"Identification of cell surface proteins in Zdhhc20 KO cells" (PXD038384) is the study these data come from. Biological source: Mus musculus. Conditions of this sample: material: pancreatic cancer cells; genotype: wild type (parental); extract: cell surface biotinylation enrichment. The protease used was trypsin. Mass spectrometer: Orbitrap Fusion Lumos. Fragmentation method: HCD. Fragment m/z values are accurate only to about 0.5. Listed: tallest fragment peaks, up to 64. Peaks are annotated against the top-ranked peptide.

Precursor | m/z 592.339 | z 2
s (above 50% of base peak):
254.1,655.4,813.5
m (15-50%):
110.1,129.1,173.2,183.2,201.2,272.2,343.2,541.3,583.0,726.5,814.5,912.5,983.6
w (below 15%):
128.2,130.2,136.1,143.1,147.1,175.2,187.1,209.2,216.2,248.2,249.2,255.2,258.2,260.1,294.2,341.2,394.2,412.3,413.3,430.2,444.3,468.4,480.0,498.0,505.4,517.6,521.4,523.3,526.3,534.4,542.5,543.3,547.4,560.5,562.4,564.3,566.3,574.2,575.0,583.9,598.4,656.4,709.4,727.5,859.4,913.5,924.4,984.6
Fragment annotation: 147.1 is y1 | 248.2 is y2 | 444.3 is y4 | 541.3 is y5 | 598.4 is y6 | 655.4 is y7 | 726.5 is y8 | 813.5 is y9 | 912.5 is y10 | 983.6 is y11 | 201.2 is b2 | 272.2 is b3 | 129.1 is y1-H2O | 523.3 is y5-H2O | 709.4 is y8-NH3 | 183.2 is b2-H2O | 254.1 is b3-H2O | 173.2 is a2 | 343.2 is a4 | 430.2 is a5 | 542.5 is y5 iso1 | 656.4 is y7 iso1 | 727.5 is y8 iso1 | 814.5 is y9 iso1 | 913.5 is y10 iso1 | 984.6 is y11 iso1
Putative peptide: VTAVSAGGPPVTK
Confidence in the match: almost certain
PTMs: none
Theoretical neutral mass: 1182.6608 Da
Intensity explained: 65%
Residues the ladder does not order: V1-T2, P10-V11